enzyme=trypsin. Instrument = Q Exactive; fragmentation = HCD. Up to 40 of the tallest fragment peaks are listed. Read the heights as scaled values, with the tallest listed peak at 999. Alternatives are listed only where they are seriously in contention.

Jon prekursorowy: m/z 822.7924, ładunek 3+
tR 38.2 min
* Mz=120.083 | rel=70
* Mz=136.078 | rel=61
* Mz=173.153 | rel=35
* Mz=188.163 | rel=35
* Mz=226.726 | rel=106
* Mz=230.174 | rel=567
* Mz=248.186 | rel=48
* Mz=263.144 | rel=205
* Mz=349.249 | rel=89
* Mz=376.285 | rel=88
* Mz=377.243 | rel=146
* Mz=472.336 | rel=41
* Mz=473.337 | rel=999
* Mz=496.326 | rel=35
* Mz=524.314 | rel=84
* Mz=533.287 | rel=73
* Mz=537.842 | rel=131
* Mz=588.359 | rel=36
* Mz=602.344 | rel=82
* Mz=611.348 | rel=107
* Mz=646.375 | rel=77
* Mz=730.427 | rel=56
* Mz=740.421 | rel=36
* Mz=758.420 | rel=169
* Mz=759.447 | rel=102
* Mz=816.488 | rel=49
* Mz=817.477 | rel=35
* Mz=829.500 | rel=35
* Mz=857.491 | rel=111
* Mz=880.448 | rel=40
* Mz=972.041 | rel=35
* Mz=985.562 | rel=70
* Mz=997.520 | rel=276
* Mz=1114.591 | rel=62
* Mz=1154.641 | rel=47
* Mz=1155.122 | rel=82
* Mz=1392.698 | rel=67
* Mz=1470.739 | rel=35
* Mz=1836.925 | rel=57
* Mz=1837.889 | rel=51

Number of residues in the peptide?
14 residues.

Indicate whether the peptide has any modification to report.
Yes, the peptide is modified: a TMT 6/10/11-plex tag on the N-terminus, a TMT 6/10/11-plex tag on K11 and a TMT 6/10/11-plex tag on K14.

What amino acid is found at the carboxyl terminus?
K = lysine.

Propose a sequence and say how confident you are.
(tmt)-FFSFVQEYDEK(tmt)DPK(tmt)
ID confidence: confident
Next best: none

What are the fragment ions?
* 376.285 = y1
* 473.337 = y2
* 588.359 = y3
* 537.842 = y5++
* 972.041 = y12++
* 377.243 = b1
* 524.314 = b2
* 611.348 = b3
* 758.420 = b4
* 857.491 = b5
* 985.562 = b6
* 1114.591 = b7
* 1392.698 = b9
* 997.520 = b12++
* 740.421 = b4-H2O
* 349.249 = a1
* 496.326 = a2
* 730.427 = a4
* 829.500 = a5
* 602.344 = internal DEK(tmt)
* 120.083 = immonium F
* 136.078 = immonium Y
* 230.174 = cleaved tag

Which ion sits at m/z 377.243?
Ion: b1. m/z: 377.243. Corresponds to the first residue (F), charge 1+.

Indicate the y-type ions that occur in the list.
y1, y2, y3, y5 and y12.